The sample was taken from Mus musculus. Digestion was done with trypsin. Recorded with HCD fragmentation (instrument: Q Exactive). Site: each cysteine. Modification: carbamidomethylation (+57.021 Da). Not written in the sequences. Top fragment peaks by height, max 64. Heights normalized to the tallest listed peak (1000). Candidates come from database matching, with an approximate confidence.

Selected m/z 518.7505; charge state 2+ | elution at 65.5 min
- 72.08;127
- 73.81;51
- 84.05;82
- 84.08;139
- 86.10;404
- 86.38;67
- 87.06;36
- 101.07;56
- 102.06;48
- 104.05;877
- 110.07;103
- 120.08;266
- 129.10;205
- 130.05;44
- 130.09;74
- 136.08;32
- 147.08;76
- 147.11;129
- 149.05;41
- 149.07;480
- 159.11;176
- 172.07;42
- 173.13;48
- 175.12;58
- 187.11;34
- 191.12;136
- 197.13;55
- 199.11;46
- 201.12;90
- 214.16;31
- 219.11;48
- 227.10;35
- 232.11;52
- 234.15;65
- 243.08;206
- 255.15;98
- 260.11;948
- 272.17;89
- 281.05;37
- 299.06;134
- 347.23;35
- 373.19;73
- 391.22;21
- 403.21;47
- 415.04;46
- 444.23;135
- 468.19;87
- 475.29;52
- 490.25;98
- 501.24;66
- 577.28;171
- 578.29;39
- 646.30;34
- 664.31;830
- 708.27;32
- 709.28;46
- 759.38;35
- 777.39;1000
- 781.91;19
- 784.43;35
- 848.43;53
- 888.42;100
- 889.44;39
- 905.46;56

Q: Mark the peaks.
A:
175.12 y1 +R
272.17 y2 +P
403.21 y3 +M
490.25 y4 +S
577.28 y5 +S
664.31 y6 +S
777.39 y7 +I
905.46 y8 +Q
260.11 b2 +MQ
373.19 b3 +I
255.15 y2-NH3
646.30 y6-H2O
759.38 y7-H2O
888.42 y8-NH3
444.23 y8-H2O^2
243.08 b2-NH3
232.11 a2
173.13 IS-CO internal
201.12 IS internal
84.05 imm. Q-NH3
86.10 imm. L/I
101.07 imm. Q
104.05 imm. M

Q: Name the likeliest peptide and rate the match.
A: MQISSSMPR (prob. 99%)

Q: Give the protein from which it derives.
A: Solute carrier family 25 member 45 (Slc25a45, Q8CFJ7), residues 135 to 143.